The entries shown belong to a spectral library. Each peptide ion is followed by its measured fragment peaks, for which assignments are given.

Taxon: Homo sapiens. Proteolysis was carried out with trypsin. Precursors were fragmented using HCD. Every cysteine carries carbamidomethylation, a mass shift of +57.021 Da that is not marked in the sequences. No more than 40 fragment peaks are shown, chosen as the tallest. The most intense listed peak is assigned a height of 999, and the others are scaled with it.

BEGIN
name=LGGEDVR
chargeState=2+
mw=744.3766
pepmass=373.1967
n | Product m/z | intensity | annotation
----- | ----- | ----- | -----
1 | 129.100 | 108 | 
2 | 130.089 | 84 | 
3 | 171.113 | 343 | b2
4 | 175.117 | 81 | y1
5 | 201.125 | 126 | 
6 | 274.188 | 244 | y2
7 | 322.201 | 211 | 
8 | 357.182 | 99 | 
9 | 389.214 | 123 | y3
10 | 426.192 | 126 | 
11 | 432.253 | 102 | 
12 | 459.237 | 132 | 
13 | 472.203 | 211 | b5
14 | 575.284 | 427 | y5
15 | 632.248 | 102 | 
16 | 632.299 | 999 | y6
17 | 632.327 | 156 | 
18 | 632.349 | 132 | 
END
Chance of being right: 98%